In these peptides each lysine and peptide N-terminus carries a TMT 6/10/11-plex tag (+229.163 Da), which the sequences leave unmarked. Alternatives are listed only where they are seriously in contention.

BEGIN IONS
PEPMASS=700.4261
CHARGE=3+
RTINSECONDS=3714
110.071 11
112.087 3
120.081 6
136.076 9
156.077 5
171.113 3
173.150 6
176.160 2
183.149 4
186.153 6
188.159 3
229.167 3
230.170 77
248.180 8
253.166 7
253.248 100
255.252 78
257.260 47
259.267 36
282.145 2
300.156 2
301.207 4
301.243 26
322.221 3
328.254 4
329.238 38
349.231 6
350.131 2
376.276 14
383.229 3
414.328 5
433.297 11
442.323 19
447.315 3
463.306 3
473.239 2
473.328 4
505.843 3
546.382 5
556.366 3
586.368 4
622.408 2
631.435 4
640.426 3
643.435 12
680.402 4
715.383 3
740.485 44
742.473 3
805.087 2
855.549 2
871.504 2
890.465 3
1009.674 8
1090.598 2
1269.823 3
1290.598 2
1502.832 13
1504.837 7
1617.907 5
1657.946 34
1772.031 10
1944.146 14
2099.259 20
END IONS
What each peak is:
| m/z | ion |
|---|---|
| 376.276 | y1 +K |
| 433.297 | y2 +G |
| 546.382 | y3 +L |
| 643.435 | y4 +P |
| 322.221 | y4++ |
| 740.485 | y5 +P |
| 1009.674 | y7 +LR |
| 1657.946 | y13 |
| 329.238 | b1 +V |
| 442.323 | b2 +L |
| 640.426 | b4 +PT |
| 1090.598 | b8 |
| 680.402 | b10++ +LR |
| 622.408 | b4-H2O |
| 301.243 | a1 |
| 414.328 | a2 |
| 2099.259 | prec |
| 282.145 | PTT-H2O internal |
| 300.156 | PTT internal |
| 112.087 | immonium R-NH3 |
| 136.076 | immonium Y |
| 230.170 | intact tag |
Best candidate: VLPTTYGELRPPLGK
How sure: 0.99
Mods: only the fixed ones | Formula: C92[13C]8H165N21[15N]2O25 | Share of listed intensity explained: 44% | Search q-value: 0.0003 | Precursor neutral mass: 2098.256 Da

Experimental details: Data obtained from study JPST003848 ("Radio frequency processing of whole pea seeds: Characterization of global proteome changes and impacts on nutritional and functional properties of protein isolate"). Taxonomy: Lathyrus oleraceus subsp. oleraceus. Sample details: material: seed protein isolate. Proteolytic enzyme: trypsin. The experiment used Q Exactive as its mass spectrometer.